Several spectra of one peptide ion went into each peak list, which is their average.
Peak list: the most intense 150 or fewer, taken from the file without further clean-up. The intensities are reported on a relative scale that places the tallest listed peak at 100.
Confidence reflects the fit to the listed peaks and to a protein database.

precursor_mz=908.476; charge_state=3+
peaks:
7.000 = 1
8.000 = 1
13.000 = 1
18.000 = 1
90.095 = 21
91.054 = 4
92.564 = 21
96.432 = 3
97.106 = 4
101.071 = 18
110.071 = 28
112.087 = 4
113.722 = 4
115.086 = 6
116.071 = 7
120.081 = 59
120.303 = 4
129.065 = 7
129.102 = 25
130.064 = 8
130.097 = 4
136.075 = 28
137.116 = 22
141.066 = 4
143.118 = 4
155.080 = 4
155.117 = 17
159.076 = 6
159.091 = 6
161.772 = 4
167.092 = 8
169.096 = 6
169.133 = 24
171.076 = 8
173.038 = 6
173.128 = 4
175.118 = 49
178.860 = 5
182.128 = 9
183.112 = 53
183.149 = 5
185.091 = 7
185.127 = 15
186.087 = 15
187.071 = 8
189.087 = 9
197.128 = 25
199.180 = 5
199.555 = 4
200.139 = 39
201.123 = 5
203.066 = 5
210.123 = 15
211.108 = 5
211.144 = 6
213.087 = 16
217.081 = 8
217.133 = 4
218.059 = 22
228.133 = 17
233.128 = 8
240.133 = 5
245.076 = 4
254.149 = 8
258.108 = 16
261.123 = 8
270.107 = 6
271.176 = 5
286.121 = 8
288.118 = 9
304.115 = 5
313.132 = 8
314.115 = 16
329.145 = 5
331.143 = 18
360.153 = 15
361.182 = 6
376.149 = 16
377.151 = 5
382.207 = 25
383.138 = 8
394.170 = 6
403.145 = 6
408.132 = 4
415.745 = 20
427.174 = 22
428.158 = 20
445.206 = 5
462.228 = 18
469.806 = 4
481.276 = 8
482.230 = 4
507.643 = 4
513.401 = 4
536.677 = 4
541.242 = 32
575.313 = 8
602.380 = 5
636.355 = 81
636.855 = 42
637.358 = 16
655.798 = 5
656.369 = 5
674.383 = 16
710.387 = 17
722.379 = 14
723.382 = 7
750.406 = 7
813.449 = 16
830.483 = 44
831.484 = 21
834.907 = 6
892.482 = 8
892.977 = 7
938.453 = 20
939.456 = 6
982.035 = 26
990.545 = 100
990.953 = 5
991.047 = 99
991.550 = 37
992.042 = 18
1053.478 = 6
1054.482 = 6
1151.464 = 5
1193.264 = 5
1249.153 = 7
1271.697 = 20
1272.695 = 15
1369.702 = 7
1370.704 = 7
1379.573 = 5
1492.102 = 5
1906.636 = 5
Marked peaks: y(19)++ (990.545), y(19)++ isotope (991.047), y(12)++ (636.355), y(1)+ (175.118), y(7)+ (830.483), y(12)++ isotope (636.855), a(2)+ (200.139), y(19)++ 2nd isotope (991.550), b(5)-NH3+ (541.242), y(19)-NH3++ (982.035), int(PVGQ) (382.207), b(4)-H2O+ (427.174), y(7)+ isotope (831.484), y(7)++ (415.745), b(4)-NH3+ (428.158), y(12)+ (1271.697), a(1)+ (101.071), y(19)++ 3rd isotope (992.042), b(3)+ (331.143), b(2)+ (228.133), y(12)++ 2nd isotope (637.358), b(3)-NH3+ (314.115), y(7)-NH3+ (813.449), b(2)-H2O+ (210.123), y(12)+ isotope (1272.695), b(3)-H2O+ (313.132), int(PVG) (254.149), int(PVGQV) (481.276), y(17)++ (892.482), y(13)-NH3+ (1369.702), y(14)++ (750.406), y(17)++ isotope (892.977), y(13)-NH3+ isotope (1370.704), b(2)-NH3+ (211.108), int(DGGV) (329.145), immonium R-NH3 (112.087)
Best candidate: QVCNLADPVGQVIDGGVLDSGLRLER, probability 0.90
Formula: C115H195N35O39S
Theoretical neutral mass: 2722.4072 Da
Source protein: Gamma-glutamyl phosphate reductase (proA, P07004)
Species: Escherichia coli
Order not fixed by the main ion series: Q1-V2, N4-D7, P8-V9, G10-V12, I13-D14, G15-D19, S20-E25

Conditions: The sample material stems from Escherichia coli. Dissociation method: HCD.